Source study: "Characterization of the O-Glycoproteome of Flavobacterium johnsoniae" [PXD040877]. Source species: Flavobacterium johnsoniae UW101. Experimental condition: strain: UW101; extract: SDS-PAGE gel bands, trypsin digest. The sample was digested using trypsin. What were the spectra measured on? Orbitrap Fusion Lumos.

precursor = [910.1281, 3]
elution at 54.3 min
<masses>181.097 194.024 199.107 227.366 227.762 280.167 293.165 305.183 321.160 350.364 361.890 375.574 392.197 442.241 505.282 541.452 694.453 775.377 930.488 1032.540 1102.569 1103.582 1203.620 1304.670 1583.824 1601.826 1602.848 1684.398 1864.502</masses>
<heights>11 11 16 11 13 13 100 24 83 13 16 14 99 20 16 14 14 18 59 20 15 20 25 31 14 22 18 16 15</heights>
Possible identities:
  (+26.02)-FFALEGTFTSPTVTTATPFMIHTGK: 40%
Measured neutral mass: 2727.362 Da
Explained peaks: 305.183 -> y3 +TGK; 442.241 -> y4 +H; 930.488 -> y8; 1102.569 -> y10 +AT; 1203.620 -> y11 +T; 1304.670 -> y12 +T; 1601.826 -> y15 +PTV; 321.160 -> b2 +(+26.02)-FF; 392.197 -> b3 +A; 505.282 -> b4 +L; 1583.824 -> y15-H2O; 293.165 -> a2; 181.097 -> internal-PT-H2O; 199.107 -> internal-PT; 1103.582 -> y10 isotope